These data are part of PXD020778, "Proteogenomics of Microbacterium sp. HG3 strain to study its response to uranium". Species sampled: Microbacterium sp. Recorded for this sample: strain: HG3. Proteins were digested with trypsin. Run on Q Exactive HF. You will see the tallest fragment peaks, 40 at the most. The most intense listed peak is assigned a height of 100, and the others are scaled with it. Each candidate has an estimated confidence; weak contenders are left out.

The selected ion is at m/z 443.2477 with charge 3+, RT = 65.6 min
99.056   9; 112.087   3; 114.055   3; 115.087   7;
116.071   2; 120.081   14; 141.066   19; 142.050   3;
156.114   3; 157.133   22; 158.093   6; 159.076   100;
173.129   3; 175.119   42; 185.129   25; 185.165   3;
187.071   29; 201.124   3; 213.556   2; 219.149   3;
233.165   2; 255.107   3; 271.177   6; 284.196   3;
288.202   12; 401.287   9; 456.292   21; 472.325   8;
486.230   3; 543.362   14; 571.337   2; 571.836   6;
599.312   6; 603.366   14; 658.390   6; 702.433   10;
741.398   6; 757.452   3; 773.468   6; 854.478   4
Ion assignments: 175.119: y1, 288.202: y2, 401.287: y3, 472.325: y4, 543.362: y5, 658.390: y6, 757.452: y7, 571.337: y10^2+, 187.071: b2, 158.093: y1-NH3, 271.177: y2-NH3, 159.076: a2, 486.230: internal DRVD, 112.087: Imm-R-NH3
Candidate peptides:
#1 DALDRVDAALLR (confident)
Mods: none
Molecular formula: C56H98N18O19
Monoisotopic mass: 1326.7256 Da
Error: -3.2 ppm
Explained intensity: 55%
Cleavages seen: 8 of 11
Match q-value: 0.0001
Precursor neutral mass: 1326.721 Da
Order not shown by the fragments: D1-A2, L3-R5
Likely co-fragmented peptide: LAVFPLAR/2 at m/z 443.78, with 185.129: b2, 284.196: b3, 456.292: y4, 702.433: y6, 773.468: y7